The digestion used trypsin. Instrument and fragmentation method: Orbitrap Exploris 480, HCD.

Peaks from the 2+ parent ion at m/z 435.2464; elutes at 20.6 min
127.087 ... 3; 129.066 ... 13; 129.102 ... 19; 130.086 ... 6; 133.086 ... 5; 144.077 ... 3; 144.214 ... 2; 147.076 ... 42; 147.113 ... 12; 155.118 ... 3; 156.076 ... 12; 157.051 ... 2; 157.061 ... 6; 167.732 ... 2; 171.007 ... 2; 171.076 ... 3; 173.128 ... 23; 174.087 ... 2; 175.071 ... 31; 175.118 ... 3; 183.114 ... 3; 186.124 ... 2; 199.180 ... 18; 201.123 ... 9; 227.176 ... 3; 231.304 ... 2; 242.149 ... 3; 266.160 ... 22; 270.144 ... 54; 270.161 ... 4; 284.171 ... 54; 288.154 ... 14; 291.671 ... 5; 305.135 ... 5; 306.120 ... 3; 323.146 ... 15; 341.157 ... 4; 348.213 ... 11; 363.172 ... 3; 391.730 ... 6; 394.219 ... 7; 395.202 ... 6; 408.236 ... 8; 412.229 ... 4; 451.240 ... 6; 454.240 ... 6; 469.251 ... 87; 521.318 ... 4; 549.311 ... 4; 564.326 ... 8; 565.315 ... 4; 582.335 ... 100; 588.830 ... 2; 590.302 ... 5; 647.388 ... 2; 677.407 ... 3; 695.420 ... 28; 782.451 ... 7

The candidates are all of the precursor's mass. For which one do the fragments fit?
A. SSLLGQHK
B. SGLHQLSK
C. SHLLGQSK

Candidate A: SSLLGQHK. b and y ion matches: 12 for A, 4 for B and 3 for C.

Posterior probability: 99%
Annotation: 129.102 y1-H2O+ | 130.086 y1-NH3+ | 147.076 a2+ | 147.113 y1+ | 157.061 b2-H2O+ | 173.128 int. SL-CO | 175.071 b2+ | 183.114 int. SL-H2O | 199.180 int. LL-CO | 201.123 int. SL | 227.176 int. LL | 266.160 y2-H2O+ | 270.144 b3-H2O+ | 284.171 y2+ | 288.154 b3+ | 291.671 y5++ | 323.146 int. GQH | 348.213 y6++ | 391.730 y7++ | 394.219 y3-H2O+ | 395.202 y3-NH3+ | 412.229 y3+ | 451.240 y4-H2O+ | 469.251 y4+ | 582.335 y5+ | 695.420 y6+ | 782.451 y7+